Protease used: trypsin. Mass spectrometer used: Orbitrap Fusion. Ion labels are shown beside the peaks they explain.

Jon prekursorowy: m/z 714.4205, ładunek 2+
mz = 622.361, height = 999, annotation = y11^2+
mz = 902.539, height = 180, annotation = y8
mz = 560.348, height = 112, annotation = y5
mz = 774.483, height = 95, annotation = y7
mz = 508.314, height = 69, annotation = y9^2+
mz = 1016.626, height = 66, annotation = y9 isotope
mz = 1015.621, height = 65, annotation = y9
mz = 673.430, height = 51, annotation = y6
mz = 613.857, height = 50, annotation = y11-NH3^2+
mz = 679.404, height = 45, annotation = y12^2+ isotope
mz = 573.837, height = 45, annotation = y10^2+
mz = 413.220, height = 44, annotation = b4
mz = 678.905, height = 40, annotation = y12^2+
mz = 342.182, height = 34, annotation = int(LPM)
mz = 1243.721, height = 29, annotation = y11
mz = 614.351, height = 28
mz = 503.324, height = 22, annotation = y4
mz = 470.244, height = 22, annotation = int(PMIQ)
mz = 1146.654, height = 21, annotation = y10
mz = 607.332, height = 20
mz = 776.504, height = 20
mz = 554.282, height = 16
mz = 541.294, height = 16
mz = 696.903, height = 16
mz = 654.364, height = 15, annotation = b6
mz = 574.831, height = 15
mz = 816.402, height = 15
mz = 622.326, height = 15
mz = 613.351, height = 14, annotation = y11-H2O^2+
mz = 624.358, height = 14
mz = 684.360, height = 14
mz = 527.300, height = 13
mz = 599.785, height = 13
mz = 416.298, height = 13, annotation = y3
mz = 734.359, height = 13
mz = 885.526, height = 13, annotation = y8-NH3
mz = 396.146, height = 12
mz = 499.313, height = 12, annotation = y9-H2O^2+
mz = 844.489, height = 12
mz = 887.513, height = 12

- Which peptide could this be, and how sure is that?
  1) ALPMIQTIGSLKR (prob. 99%)

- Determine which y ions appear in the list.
  y3, y4, y5, y6, y7, y8, y9, y10, y11 and y12.

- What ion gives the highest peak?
  The m/z 622.361 peak is y11^2+, meaning the last 11 residues (PMIQTIGSLKR), charge 2+.

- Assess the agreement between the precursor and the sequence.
  The deviation from the calculated m/z of 714.4238 is -4.6 ppm.